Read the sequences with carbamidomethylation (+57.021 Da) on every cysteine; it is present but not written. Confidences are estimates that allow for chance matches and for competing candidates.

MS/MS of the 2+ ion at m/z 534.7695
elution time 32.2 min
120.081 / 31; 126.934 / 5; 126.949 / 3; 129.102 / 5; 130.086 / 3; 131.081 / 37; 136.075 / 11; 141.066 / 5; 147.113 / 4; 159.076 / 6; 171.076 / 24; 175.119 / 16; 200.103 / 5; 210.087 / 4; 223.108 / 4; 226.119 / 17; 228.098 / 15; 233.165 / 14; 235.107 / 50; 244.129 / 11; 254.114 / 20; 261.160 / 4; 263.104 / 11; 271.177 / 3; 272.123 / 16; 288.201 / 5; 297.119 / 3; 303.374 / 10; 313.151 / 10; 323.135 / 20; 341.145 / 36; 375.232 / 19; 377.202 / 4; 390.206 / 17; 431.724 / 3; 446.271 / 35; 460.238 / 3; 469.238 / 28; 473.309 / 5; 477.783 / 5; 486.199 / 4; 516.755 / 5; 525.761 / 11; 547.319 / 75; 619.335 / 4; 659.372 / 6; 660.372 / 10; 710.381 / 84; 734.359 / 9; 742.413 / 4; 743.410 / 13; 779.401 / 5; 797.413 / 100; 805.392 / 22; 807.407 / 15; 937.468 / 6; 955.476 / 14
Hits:
* [Acetyl]-AGTSYTASLR, 0.99
Mods: acetylation on the N-terminus
Formula: C45H73N13O17
Monoisotopic mass: 1067.5247 Da
Precursor error: -0.3 ppm
Cleavages seen: 9 of 9
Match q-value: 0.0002
Residues the ladder does not order: none
Labelled peaks: y7 = 797.413, y6 = 710.381, y5 = 547.319, int. GT-CO = 131.081, b4-H2O = 341.145, y4 = 446.271, y9-H2O++ = 469.238, b2 = 171.076, b3-H2O = 254.114, y3 = 375.232, y7-H2O++ = 390.206, b3 = 272.123, y1 = 175.119, y9 = 955.476, imm. Y = 136.075, a3 = 244.129, precursor-H2O++ = 525.761, y9-H2O = 937.468, int. GT = 159.076, y7-H2O = 779.401, int. GT-H2O = 141.066, y2 = 288.201, y2-NH3 = 271.177

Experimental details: Proteolysis: trypsin. Fragmentation = HCD.